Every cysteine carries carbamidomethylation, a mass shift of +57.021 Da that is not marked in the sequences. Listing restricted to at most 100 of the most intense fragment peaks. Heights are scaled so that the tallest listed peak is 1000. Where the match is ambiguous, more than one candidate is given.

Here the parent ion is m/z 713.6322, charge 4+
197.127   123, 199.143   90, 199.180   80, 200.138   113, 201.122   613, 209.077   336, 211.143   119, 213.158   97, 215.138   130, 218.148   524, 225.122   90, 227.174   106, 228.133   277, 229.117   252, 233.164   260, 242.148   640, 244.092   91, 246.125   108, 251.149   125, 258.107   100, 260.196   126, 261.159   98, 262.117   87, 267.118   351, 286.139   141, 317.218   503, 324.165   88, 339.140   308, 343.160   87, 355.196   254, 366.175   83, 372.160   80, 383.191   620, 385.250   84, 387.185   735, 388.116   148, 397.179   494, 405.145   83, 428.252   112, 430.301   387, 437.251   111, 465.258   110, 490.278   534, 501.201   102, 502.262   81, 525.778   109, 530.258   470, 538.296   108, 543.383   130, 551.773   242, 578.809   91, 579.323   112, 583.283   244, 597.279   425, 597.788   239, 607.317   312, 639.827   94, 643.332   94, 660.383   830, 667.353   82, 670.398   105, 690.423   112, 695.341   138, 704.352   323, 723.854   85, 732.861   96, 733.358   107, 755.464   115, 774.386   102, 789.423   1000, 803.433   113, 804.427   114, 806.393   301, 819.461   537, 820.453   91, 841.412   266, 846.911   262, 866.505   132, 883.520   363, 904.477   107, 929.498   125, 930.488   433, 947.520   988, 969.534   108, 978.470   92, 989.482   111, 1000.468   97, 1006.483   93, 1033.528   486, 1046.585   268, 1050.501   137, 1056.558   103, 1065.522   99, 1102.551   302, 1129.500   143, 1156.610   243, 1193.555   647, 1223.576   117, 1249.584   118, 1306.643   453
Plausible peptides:
1) LQVEHPVTECITGLDLVQEM(+15.99)ILVAK, probability 99%
PTMs: oxidation on M20; Formula: C125H211N31O40S2; Precursor error: +4.4 ppm; Share of listed intensity explained: 46%; Bonds covered: 18 of 24; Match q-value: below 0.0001; Protein: Propionyl-CoA carboxylase alpha chain, mitochondrial (Pcca, Q91ZA3); Protein positions: 350-374; Organism: Mus musculus; Order not fixed by the main ion series: L1-Q2, V3-H5, P6-V7, L14-D15, A24-K25
Peak annotations: 947.520 y8 | 387.185 int(TGLD) | 1193.555 b10 | 242.148 b2 | 201.122 y2-17 | 819.461 y7 | 218.148 y2 | 317.218 y3 | 1033.528 b9 | 1306.643 b11 | 930.488 y8-17 | 597.279 b10^2 | 430.301 y4 | 883.520 y8-64 | 704.352 b12^2 | 607.317 b5 | 1046.585 y9 | 846.911 b15^2 | 286.139 int(GLD) | 695.341 b12-18^2 | 543.383 y5 | 929.498 y8-18 | 755.464 y7-64 | 803.433 b7 | 200.138 y2-18 | 690.423 y6 | 579.323 a5 | 465.258 y8-18^2 | 733.358 b13^2 isotope | 904.477 b8 | 732.861 b13^2 | 225.122 b2-17 | 723.854 b13-18^2 | 366.175 int(VEH)
Further peaks fit a co-eluting peptide: SVHITFSSFENVEGLPAFR, 3+, precursor 713.03. Ions: 324.165 b3 | 437.251 b4 | 490.278 y4 | 538.296 b5 | 660.383 y6 | 789.423 y7 | 1249.584 b11

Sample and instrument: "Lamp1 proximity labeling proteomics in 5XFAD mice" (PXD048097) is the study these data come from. Organism(s): Mus musculus. Sample details: treatment: proximity labeling with Lamp1 bait. The digest was prepared with trypsin. Mass spectrometer Q Exactive, fragmentation HCD.